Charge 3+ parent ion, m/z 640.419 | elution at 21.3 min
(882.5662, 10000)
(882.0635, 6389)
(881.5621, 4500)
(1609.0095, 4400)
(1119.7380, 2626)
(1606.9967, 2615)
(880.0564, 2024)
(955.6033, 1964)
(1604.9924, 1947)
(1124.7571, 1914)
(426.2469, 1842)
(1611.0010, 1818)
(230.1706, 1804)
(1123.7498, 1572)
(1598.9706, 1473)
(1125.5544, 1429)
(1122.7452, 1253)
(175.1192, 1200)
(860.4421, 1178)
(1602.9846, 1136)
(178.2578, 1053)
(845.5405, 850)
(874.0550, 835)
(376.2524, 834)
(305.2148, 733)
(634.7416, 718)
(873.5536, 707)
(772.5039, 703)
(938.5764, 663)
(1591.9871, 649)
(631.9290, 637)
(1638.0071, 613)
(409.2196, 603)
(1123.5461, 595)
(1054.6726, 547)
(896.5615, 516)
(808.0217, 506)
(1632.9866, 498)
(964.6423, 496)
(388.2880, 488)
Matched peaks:
m/z 175.12: y1 +R
m/z 426.25: y4 +PGP
m/z 955.60: y6 +PK[+304.2071]
m/z 1054.67: y7 +V
m/z 772.50: y9²⁺ +GK[+304.2071]
m/z 376.25: b1 +[+304.2071]-A
m/z 964.64: b4 +GK[+304.2071]V
m/z 409.22: y4-NH3
m/z 938.58: y6-NH3
m/z 634.74: parent-NH3³⁺
m/z 305.21: intact tag
Best candidate: [+304.2071]-AGK[+304.2071]VPK[+304.2071]PGPR (probable)
Formula: C69[13C]21H154N18[15N]6O20; Calculated mass: 1918.2298 Da; Source protein: NADH dehydrogenase [ubiquinone] flavoprotein 2, mitochondrial (Ndufv2, Q9D6J6); Residues: 209-218; Taxon: Mus musculus; Neutral mass: 1918.235 Da

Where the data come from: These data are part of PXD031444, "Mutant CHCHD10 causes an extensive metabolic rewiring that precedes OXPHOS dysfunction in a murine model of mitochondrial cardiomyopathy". The sample is from Mus musculus. Proteolytic enzyme: trypsin. How were the spectra acquired? On Orbitrap Fusion Lumos, using HCD.